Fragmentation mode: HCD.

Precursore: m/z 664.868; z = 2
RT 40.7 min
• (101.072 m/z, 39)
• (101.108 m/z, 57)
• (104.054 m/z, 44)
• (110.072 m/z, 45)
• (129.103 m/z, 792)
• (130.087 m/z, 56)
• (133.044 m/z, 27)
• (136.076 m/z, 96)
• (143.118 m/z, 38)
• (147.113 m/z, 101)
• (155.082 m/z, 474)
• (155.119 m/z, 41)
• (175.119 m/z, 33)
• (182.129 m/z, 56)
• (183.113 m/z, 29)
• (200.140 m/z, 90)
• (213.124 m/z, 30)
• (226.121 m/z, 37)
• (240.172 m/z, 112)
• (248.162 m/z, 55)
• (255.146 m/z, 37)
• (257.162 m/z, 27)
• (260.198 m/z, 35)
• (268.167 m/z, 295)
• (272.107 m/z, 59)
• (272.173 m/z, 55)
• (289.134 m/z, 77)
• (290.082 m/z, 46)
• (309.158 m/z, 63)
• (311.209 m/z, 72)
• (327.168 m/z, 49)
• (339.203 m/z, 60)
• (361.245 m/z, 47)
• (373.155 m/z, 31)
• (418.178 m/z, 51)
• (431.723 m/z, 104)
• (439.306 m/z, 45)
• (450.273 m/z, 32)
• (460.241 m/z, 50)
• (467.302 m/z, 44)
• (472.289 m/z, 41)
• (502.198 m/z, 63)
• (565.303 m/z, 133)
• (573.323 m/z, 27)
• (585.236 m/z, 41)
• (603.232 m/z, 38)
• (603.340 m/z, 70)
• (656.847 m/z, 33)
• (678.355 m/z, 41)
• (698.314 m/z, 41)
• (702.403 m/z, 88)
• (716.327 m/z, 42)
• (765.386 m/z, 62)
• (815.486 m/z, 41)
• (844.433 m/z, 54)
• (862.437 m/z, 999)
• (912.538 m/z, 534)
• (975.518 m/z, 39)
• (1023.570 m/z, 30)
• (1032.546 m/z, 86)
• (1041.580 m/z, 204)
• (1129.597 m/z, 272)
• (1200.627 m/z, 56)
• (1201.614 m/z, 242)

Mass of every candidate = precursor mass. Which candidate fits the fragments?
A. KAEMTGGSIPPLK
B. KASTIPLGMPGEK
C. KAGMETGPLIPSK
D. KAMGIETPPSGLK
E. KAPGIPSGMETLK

Choice E (KAPGIPSGMETLK). Totals of matched b and y ions: 6 for A, 5 for B, 6 for C, 6 for D and 14 for E.

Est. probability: 0.99
Peaks accounted for: [(101.11, "a1+"), (104.05, "M immonium"), (129.10, "y1-H2O+"), (130.09, "y1-NH3+"), (147.11, "y1+"), (182.13, "b2-H2O+"), (183.11, "b2-NH3+"), (200.14, "b2+"), (226.12, "int(APG)"), (260.20, "y2+"), (268.17, "int(PGI)"), (339.20, "int(APGI)"), (361.25, "y3+"), (373.16, "int(PSGM)"), (431.72, "y8++"), (439.31, "a5+"), (450.27, "b5-NH3+"), (467.30, "b5+"), (502.20, "int(PSGME)"), (565.30, "y11++"), (678.36, "y6+"), (765.39, "y7+"), (844.43, "y8-H2O+"), (862.44, "y8+"), (975.52, "y9+"), (1032.55, "y10+"), (1129.60, "y11+"), (1200.63, "y12+")]